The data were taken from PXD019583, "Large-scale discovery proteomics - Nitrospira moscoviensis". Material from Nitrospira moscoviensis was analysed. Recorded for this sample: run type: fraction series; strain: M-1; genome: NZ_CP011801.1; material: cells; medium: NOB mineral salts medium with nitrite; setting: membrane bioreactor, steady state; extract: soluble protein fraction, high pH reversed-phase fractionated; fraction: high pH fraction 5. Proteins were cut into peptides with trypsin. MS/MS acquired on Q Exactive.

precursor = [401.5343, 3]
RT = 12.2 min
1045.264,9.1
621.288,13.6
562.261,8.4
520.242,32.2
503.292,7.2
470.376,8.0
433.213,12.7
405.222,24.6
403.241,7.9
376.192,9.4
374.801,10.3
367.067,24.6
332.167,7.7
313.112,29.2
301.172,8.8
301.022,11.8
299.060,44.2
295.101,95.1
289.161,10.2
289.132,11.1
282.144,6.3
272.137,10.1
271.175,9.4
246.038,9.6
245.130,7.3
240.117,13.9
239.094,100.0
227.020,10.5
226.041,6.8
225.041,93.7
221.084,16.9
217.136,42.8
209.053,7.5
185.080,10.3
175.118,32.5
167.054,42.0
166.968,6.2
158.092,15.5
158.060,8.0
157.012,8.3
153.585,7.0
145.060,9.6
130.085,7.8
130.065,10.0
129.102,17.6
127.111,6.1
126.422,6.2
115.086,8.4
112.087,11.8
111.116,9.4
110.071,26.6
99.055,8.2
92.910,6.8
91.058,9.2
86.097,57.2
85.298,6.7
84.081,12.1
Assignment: M[Oxidation]AIHLTSGSNR, 0.99
Formula: C48H83N17O17S
Precursor mass error: -5.2 ppm
Explained intensity: 25%
Bond coverage: 7 of 10
Residues the ladder does not order: M1-I3, H4-L5
Marked peaks: y1 +R at 175.118; y2 +N at 289.161; y3 +S at 376.192; y4 +G at 433.213; y5 +S at 520.242; y6 +T at 621.288; b3 +M[Oxidation]AI at 332.167; y1-NH3 at 158.092; y2-NH3 at 272.137; b4-CH4SO at 405.222; Imm-L/I at 86.097; Imm-H at 110.071; Imm-R-NH3 at 112.087